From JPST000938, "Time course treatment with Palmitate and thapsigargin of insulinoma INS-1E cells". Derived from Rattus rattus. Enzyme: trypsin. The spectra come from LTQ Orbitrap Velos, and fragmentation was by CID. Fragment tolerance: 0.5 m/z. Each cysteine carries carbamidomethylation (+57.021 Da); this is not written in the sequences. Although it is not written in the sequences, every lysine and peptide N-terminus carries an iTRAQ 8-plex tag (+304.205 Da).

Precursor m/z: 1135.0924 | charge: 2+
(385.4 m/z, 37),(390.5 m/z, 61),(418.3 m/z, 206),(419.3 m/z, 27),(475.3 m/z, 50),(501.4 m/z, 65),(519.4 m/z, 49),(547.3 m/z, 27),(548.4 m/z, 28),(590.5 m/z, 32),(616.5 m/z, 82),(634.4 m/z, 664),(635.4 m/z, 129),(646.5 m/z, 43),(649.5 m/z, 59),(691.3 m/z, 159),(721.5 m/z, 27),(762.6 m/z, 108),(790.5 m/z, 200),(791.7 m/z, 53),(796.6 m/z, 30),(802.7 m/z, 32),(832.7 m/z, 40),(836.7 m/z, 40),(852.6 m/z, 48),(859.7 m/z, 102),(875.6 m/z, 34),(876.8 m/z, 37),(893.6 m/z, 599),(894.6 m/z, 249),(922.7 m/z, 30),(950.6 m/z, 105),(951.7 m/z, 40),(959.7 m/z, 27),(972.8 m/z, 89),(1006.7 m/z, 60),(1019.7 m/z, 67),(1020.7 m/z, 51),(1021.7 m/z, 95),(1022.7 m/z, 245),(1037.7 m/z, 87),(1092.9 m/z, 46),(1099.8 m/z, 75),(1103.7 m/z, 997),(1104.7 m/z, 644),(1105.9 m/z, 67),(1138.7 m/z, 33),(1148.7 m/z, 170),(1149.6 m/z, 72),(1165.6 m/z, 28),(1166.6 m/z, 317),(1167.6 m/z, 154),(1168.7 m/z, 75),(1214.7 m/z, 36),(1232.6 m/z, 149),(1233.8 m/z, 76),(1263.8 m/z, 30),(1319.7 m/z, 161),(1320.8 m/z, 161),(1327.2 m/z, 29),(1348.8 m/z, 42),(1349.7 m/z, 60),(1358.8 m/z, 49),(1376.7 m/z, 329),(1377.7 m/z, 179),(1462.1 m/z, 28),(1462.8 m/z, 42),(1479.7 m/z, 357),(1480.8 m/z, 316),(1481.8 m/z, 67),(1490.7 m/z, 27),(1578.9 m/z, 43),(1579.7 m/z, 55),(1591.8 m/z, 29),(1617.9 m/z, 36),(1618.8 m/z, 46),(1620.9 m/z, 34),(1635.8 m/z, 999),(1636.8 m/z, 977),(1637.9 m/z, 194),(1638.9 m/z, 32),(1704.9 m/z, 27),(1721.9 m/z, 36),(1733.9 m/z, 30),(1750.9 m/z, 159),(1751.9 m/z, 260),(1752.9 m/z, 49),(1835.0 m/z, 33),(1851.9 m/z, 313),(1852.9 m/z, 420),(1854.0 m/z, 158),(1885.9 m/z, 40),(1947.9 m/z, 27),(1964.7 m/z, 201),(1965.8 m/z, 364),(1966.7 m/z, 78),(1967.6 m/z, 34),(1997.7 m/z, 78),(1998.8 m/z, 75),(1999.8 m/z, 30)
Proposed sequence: LTDGVCSEPLPFTYLPR 0.99
PTMs: only the fixed ones
Calculated mass: 2268.1767 Da
Cleavages seen: 13 of 16
Protein match: RELB proto-oncogene, NF-kB subunit (Relb, D4A8H1)
Protein positions: 358-374
Stretches of unproven order: P11-F12, L15-R17
Annotated peaks: 385.4 = y3; 548.4 = y4; 649.5 = y5; 893.6 = y7; 1006.7 = y8; 1103.7 = y9; 1232.6 = y10; 1319.7 = y11; 1479.7 = y12; 1578.9 = y13; 1635.8 = y14; 1750.9 = y15; 1851.9 = y16; 418.3 = b1; 519.4 = b2; 634.4 = b3; 691.3 = b4; 790.5 = b5; 950.6 = b6; 1037.7 = b7; 1166.6 = b8; 1263.8 = b9; 1376.7 = b10; 1620.9 = b12; 1721.9 = b13; 875.6 = y7-H2O; 1214.7 = y10-H2O; 1617.9 = y14-H2O; 1618.8 = y14-NH3; 1733.9 = y15-NH3; 501.4 = b2-H2O; 616.5 = b3-H2O; 1019.7 = b7-H2O; 1148.7 = b8-H2O; 1358.8 = b10-H2O; 390.5 = a1; 762.6 = a5; 922.7 = a6; 1138.7 = a8; 1348.8 = a10; 419.3 = b1 isotope; 635.4 = b3 isotope; 791.7 = b5 isotope; 894.6 = y7 isotope; 951.7 = b6 isotope; 1020.7 = b7-H2O isotope; 1104.7 = y9 isotope; 1149.6 = b8-H2O isotope; 1167.6 = b8 isotope; 1233.8 = y10 isotope; 1320.8 = y11 isotope; 1377.7 = b10 isotope; 1480.8 = y12 isotope; 1636.8 = y14 isotope; 1852.9 = y16 isotope